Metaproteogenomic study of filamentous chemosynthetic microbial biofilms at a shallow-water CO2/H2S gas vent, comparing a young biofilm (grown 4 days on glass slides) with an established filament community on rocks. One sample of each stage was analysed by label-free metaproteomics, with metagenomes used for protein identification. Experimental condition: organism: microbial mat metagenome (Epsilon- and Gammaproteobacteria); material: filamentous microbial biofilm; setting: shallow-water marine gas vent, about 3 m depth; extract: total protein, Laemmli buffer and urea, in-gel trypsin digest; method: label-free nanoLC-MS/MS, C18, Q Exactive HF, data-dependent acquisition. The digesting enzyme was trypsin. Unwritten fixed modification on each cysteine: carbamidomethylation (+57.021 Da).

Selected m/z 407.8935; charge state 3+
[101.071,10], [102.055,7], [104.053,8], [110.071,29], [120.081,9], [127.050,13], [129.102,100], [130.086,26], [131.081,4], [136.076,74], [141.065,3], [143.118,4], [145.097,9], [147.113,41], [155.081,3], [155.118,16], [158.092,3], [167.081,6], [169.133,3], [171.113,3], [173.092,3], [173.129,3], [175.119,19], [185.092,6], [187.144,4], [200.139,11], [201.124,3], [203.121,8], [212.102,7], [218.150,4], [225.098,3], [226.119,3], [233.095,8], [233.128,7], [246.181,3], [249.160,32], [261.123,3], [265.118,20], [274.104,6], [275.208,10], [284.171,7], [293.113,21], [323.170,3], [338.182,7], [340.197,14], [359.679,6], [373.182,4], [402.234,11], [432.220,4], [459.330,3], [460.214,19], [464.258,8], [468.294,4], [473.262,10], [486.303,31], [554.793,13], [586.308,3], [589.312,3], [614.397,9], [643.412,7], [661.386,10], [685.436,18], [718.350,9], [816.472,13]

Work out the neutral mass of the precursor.
(m/z − 1.00728) × 3 = 1220.659 Da.

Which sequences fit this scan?
LYEMAKPNKK [0.99]

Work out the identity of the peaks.
| m/z | ion |
|---|---|
| 129.102 | y1-H2O |
| 136.076 | Imm-Y |
| 147.113 | y1 |
| 249.160 | a2 |
| 486.303 | y4 |
| 130.086 | y1-NH3 |
| 293.113 | internal-YE |
| 265.118 | internal-YE-CO |
| 685.436 | y6 |
| 340.197 | internal-KPN |
| 816.472 | y7 |
| 554.793 | y9++ |
| 200.139 | internal-AK |
| 473.262 | y8++ |
| 275.208 | y2 |
| 614.397 | y5 |
| 464.258 | y8-H2O++ |
| 104.053 | Imm-M |
| 102.055 | Imm-E |
| 212.102 | internal-PN |
| 359.679 | b6-H2O++ |
| 468.294 | y4-H2O |

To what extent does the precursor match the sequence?
That is an error of 0.0 ppm, since the calculated m/z is 407.8935.

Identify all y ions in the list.
y1, y2, y4, y5, y6, y7, y8 and y9.

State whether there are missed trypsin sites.
Yes: after K9 (1 in all).